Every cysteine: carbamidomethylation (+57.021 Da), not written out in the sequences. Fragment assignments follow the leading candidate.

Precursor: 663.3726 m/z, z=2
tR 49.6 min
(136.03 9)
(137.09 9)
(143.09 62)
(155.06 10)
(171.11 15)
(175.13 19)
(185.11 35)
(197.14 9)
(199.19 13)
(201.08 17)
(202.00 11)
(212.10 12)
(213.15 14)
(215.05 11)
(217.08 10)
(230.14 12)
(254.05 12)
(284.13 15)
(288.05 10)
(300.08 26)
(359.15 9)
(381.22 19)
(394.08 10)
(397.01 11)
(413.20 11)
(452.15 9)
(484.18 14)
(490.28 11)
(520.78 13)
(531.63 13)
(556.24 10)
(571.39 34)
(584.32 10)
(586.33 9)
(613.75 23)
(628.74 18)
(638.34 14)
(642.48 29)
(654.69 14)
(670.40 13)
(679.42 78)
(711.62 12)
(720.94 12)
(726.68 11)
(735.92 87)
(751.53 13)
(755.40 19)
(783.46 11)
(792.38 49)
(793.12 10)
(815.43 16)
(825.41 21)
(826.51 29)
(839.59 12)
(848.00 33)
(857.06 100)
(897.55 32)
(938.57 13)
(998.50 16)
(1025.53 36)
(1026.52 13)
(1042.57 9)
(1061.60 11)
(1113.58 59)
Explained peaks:
y1 +K(+8)	155.06
y2 +E	284.13
y4 +SL	484.18
y6 +SA	642.48
y7 +I	755.40
y8 +A	826.51
y9 +A	897.55
y10 +E	1026.52
y11 +S	1113.58
b2 +VL	213.15
b3 +S	300.08
b6 +EAA	571.39
b11	1042.57
a2	185.11
Sequence: VLSEAAISASLEK(+8)
ID confidence: very strong, 99%
Theoretical neutral mass: 1324.7329 Da; Precursor error: -1.7 ppm; Share of listed intensity explained: 25%; Bond coverage: 9 of 12; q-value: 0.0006; Taxon: Homo sapiens; Neutral mass: 1324.731 Da; Stretches of unproven order: V1-L2, S8-A9, S10-L11

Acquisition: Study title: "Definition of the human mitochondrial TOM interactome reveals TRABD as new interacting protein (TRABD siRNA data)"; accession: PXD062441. Sample: Homo sapiens. Experimental condition: strain: HEK293 Flp-In T-REx; material: whole cell lysate; medium: SILAC DMEM high glucose with 10% dialyzed FBS; time: 72 h after siRNA transfection; silac mix: TRABD siRNA versus non-targeting siRNA. Proteolytic enzyme: trypsin. The mass spectrometer used was Orbitrap Ascend, with HCD as the fragmentation method. Fragment tolerance: 0.5 m/z.